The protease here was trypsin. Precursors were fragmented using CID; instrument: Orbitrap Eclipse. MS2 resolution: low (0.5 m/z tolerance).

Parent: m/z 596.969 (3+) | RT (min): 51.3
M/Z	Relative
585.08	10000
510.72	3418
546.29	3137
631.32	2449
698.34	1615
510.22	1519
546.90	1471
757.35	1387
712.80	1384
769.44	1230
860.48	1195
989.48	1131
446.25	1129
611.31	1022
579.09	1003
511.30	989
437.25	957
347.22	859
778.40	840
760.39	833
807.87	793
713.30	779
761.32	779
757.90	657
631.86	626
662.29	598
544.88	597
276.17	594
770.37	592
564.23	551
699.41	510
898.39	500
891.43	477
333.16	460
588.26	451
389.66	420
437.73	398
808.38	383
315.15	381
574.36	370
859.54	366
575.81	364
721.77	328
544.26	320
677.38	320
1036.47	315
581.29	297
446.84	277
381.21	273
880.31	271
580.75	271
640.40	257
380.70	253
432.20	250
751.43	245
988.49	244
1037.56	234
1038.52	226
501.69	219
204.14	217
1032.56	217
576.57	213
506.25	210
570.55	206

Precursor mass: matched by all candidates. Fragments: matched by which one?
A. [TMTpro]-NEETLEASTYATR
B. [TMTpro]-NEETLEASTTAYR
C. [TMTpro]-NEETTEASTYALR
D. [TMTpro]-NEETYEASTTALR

Answer: A, [TMTpro]-NEETLEASTYATR. Matched b and y ions: 11 for A, 9 for B, 3 for C and 3 for D.

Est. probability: 99%
Fragment ions: 510.72 -> b6 2+, 546.29 -> b7 2+, 631.32 -> b9-H2O 2+, 698.34 -> y6, 510.22 -> y4, 757.35 -> b11 2+, 712.80 -> b10-H2O 2+, 769.44 -> y7, 446.25 -> b5 2+, 611.31 -> y5, 347.22 -> y3, 778.40 -> b4, 760.39 -> b4-H2O, 807.87 -> b12 2+, 276.17 -> y2, 770.37 -> y7 isotope, 699.41 -> y6 isotope, 898.39 -> y8, 891.43 -> b5, 677.38 -> b3, 640.40 -> b9 2+, 506.25 -> y9 2+